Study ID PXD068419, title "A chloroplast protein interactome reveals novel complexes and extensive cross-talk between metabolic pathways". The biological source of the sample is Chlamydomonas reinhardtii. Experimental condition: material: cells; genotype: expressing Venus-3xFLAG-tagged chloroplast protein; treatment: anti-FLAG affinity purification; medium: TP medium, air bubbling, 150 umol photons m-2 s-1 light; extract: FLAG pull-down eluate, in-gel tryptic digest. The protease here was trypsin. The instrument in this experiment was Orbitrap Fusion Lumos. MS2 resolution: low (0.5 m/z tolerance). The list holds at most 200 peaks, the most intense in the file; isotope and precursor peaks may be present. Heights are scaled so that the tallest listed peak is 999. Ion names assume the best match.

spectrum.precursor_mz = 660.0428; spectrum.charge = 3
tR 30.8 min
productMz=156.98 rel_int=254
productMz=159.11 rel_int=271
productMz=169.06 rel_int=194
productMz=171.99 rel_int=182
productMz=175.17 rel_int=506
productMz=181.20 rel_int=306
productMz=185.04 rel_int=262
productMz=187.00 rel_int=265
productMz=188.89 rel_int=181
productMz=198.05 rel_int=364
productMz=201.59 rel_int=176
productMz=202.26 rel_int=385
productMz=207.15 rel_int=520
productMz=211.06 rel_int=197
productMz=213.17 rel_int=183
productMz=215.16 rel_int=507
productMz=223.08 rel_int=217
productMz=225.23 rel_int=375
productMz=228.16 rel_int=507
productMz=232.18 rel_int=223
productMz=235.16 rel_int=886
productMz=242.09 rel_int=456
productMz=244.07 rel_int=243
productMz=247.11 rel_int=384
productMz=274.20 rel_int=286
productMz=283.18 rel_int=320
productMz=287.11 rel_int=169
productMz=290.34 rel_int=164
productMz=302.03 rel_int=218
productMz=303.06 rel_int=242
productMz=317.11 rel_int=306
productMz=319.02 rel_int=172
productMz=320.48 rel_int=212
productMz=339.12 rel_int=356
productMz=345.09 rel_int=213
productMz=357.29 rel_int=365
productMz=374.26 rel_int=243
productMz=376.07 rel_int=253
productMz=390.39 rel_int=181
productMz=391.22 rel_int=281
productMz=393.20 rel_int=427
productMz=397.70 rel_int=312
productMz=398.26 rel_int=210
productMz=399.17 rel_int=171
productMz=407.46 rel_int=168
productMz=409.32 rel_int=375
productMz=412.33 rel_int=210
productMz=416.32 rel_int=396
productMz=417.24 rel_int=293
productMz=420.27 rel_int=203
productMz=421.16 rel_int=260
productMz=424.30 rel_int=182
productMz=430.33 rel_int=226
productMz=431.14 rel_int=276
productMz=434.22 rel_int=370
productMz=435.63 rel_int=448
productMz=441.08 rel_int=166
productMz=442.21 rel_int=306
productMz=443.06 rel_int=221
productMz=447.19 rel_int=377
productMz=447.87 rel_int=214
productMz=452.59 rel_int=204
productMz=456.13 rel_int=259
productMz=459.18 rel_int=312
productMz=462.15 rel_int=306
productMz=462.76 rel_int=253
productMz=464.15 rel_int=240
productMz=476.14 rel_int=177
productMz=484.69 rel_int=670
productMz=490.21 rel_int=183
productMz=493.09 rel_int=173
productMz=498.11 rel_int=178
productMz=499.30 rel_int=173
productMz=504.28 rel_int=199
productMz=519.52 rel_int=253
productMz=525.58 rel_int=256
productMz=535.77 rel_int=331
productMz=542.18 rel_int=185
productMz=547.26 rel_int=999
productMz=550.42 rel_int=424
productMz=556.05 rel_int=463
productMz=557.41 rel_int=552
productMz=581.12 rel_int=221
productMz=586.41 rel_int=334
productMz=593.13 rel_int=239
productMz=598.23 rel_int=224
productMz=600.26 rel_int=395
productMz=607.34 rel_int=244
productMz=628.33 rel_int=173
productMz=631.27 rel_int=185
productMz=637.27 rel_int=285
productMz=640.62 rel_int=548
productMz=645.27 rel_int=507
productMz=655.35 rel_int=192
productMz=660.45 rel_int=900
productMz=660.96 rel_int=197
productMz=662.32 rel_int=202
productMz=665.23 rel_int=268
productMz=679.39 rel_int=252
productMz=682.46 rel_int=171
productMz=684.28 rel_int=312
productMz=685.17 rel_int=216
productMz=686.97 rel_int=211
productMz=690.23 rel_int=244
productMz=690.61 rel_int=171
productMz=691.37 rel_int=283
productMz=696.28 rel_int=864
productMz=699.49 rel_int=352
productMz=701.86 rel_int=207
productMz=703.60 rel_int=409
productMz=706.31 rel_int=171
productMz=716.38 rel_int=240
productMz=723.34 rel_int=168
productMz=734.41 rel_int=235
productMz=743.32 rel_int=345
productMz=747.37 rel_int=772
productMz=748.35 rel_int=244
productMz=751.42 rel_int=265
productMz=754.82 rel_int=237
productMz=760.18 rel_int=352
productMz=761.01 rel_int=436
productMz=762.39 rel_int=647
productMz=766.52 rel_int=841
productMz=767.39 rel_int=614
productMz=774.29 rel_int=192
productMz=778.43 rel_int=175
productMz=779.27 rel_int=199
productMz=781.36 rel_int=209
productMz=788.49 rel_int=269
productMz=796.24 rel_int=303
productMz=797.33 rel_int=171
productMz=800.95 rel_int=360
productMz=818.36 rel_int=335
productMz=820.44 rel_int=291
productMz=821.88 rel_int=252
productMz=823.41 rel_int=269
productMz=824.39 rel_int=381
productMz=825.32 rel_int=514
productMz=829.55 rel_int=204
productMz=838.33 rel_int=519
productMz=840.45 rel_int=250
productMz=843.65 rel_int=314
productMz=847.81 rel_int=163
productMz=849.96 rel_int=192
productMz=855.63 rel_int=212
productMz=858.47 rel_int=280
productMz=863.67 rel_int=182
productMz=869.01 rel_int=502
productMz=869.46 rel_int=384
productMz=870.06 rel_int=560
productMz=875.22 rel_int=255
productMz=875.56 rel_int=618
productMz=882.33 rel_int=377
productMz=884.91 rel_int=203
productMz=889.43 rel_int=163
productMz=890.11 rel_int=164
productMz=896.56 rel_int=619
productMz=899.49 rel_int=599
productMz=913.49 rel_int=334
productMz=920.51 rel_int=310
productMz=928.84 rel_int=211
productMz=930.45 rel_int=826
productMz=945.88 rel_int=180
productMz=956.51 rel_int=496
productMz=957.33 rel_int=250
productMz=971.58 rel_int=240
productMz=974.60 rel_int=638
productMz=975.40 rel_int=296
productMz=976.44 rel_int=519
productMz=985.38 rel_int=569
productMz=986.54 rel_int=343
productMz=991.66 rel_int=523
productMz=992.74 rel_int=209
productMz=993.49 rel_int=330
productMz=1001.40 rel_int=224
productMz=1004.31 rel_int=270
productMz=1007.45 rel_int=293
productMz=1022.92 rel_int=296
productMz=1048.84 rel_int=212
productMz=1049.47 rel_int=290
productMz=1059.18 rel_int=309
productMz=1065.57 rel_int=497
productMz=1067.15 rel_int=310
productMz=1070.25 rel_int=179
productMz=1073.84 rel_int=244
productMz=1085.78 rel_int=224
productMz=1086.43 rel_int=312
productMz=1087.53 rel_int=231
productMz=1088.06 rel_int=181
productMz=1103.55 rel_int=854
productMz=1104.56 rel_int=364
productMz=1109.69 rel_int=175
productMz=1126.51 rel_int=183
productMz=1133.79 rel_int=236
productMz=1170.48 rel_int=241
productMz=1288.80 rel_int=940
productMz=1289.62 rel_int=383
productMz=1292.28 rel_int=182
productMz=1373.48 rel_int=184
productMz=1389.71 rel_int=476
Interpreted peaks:
- 175.17: y1
- 242.09: b2
- 303.06: y2
- 374.26: b7++ or y6++
- 434.22: y3
- 476.14: b4
- 547.26: y4
- 645.27: y11++
- 716.38: b13++
- 747.37: y6 or b7
- 838.33: b15++
- 869.01: y15++
- 875.56: y7 or b8
- 974.60: y8
- 1103.55: y9 or b10
- 1288.80: y11
- 1289.62: y11 isotope
- 1389.71: y12
Peptide matches:
- LKYALTGKEVQSILMQR, 99%
Modified residues: none
Monoisotopic mass: 1977.1081 Da
Precursor mass error: -0.8 ppm
Intensity explained: 15%
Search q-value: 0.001
Taxon: Chlamydomonas reinhardtii
Order not shown by the fragments: L1-K2, Y3-A4, G7-E9, V10-I13